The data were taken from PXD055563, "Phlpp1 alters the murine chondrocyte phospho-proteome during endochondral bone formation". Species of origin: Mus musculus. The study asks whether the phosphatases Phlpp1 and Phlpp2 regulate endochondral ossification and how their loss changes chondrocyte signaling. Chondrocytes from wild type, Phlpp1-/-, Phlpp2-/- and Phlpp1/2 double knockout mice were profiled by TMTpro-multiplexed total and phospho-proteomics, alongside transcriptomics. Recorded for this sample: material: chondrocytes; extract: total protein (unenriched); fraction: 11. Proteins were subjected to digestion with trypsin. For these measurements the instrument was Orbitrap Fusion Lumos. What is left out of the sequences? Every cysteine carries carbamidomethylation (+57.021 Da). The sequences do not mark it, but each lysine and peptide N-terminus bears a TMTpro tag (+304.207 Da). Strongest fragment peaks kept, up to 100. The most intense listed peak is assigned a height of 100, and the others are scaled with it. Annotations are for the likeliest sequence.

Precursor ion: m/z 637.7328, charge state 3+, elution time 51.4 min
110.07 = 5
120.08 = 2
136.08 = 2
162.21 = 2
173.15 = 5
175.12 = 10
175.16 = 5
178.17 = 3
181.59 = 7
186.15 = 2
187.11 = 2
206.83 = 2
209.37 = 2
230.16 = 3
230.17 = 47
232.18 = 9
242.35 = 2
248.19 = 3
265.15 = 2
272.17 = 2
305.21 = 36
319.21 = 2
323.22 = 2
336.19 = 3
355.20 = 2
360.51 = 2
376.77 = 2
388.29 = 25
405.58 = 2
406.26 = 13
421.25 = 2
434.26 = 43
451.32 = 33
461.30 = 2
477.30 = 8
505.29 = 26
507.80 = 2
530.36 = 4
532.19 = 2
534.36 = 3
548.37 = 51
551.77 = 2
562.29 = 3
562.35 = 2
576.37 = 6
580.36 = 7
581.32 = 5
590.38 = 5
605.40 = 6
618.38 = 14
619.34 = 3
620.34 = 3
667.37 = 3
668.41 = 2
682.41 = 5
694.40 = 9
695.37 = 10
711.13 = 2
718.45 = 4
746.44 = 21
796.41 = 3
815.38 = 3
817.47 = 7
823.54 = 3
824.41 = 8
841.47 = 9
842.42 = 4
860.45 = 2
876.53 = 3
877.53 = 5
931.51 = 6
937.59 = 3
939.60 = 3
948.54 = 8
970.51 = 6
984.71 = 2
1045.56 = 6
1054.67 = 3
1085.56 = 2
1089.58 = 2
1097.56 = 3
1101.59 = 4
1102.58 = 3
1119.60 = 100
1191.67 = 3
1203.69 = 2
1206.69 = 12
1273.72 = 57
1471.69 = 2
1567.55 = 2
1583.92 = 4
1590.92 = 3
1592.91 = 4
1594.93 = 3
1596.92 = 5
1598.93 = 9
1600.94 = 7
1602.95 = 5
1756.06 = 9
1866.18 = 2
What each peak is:
m/z 451.32: y1 +K
m/z 548.37: y2 +P
m/z 434.26: b1 +E
m/z 505.29: b2 +A
m/z 618.38: b3 +I
m/z 746.44: b4 +Q
m/z 817.47: b5 +A
m/z 931.51: b6 +N
m/z 682.41: b7^2 +K
m/z 530.36: y2-18
m/z 406.26: a1
m/z 477.30: a2
m/z 590.38: a3
m/z 305.21: tag ion
Best match: EAIQANKPK (confidence 99%)
Modifications: only the fixed ones
Chemical formula: C67[13C]21H150N16[15N]6O23
Mass error: -0.3 ppm
Backbone bonds with an ion: 8 of 8